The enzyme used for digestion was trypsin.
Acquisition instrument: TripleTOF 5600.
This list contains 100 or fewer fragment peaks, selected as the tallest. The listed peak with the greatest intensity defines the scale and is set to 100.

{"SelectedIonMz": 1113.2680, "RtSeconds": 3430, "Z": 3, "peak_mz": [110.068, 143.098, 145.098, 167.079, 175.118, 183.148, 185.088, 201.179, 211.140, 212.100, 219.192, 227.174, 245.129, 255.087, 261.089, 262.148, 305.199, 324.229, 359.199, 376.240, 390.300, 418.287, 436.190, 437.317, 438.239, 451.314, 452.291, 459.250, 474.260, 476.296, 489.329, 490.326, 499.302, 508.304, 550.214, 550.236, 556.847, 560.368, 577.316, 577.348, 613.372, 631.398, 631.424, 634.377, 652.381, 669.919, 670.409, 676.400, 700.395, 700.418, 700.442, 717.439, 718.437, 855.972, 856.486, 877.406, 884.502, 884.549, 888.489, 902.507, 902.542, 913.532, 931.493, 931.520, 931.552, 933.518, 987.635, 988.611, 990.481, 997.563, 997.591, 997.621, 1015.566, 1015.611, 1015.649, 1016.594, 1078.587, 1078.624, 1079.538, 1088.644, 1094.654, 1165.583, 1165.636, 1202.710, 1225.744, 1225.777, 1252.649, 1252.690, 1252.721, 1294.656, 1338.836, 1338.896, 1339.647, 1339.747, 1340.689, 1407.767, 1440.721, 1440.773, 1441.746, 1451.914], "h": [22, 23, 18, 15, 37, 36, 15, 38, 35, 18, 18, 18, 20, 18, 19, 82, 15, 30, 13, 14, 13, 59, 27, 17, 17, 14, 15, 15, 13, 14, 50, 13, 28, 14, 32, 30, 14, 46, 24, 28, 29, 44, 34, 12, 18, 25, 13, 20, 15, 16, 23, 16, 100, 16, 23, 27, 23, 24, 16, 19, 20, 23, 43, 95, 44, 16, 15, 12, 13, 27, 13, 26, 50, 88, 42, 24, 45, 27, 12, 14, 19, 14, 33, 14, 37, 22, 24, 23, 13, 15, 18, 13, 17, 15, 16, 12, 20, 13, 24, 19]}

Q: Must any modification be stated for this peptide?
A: Yes, it bears an iTRAQ 8-plex tag on the N-terminus.

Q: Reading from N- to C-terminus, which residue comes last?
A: That is arginine (R).

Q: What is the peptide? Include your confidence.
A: [iTRAQ8plex]-IAAASPSLPIILMEADTSSSFPSAVTTLSR - firm

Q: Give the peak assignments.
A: 718.437 [b(5)] | 931.520 [y(9)] | 1015.611 [b(8)] | 262.148 [y(2)] | 489.329 [b(2)] | 560.368 [b(3)] | 1078.587 [y(10)] | 631.398 [b(4)] | 175.118 [y(1)] | 1225.744 [b(10)] | 1165.636 [y(11)] | 324.229 [internal LPI] | 1252.649 [y(12)] | 884.502 [b(7)-18] | 902.542 [b(7)] | 245.129 [y(2)-17] | 676.400 [y(6)] | 1440.721 [y(14)] | 1451.914 [b(12)] | 1094.654 [b(9)-18] | 1338.836 [b(11)] | 700.418 [b(5)-18] | 459.250 [y(4)-17] | 390.300 [a(1)] | 997.591 [b(8)-18]

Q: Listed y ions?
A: y1, y2, y6, y9, y10, y11, y12 and y14.

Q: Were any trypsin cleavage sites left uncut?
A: The peptide contains none.

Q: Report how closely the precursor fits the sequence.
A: The calculated value is m/z 1113.2671, and the resulting error is +0.8 ppm.